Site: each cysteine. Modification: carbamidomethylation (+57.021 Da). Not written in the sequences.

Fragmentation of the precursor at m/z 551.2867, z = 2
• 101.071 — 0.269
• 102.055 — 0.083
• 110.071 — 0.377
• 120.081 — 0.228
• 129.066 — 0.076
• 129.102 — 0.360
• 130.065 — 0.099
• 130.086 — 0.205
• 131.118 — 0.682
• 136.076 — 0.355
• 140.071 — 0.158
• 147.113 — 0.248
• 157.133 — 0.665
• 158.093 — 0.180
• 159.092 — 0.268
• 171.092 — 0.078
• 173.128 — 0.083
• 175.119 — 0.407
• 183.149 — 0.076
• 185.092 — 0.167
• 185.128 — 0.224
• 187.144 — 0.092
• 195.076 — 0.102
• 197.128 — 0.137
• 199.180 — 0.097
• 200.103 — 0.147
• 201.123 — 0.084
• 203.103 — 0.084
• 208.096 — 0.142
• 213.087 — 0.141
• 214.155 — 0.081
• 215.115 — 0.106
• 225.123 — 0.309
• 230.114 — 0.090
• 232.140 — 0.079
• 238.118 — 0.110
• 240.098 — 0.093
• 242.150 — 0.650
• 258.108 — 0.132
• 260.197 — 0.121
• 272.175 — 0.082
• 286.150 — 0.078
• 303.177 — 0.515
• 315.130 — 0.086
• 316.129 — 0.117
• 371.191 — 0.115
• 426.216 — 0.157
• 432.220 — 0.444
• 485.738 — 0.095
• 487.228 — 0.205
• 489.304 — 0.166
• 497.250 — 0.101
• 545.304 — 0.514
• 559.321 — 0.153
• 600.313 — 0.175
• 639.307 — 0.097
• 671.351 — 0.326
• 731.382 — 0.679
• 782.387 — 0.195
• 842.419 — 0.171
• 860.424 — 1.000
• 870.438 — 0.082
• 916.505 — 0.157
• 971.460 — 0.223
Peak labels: [(101.071, "immonium Q"), (102.055, "immonium E"), (129.066, "internal AG"), (158.093, "y1-NH3"), (159.092, "immonium W"), (175.119, "y1"), (214.155, "a2"), (215.115, "y2-NH3"), (225.123, "b2-NH3"), (230.114, "internal QE-CO"), (232.140, "y2"), (240.098, "internal QE-H2O"), (242.150, "b2"), (258.108, "internal QE"), (286.150, "y3-NH3"), (303.177, "y3"), (316.129, "internal EW"), (371.191, "b3"), (432.220, "y4"), (485.738, "y8-H2O++"), (545.304, "y5"), (731.382, "y6"), (842.419, "y7-H2O"), (860.424, "y7"), (870.438, "b7"), (971.460, "y8-NH3")]
Sequences that fit:
  LQEWIEAGR (confidence 99%)
Mods: none
Mass error: -2.4 ppm
Bonds covered: 7 of 8
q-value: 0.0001
Protein's organism: Neurospora crassa
Measured neutral mass: 1100.559 Da
Residues the ladder does not order: L1-Q2

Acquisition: The material is from Neurospora crassa. Sample details: strain: FGSC 2489; genotype: wild type; medium: Vogel's salts, pre-grown on 2% sucrose; treatment: glucomannodextrins; dose: 2 mM; time: 2 minute. Enzyme used for proteolysis: trypsin. Spectra were acquired on Q Exactive.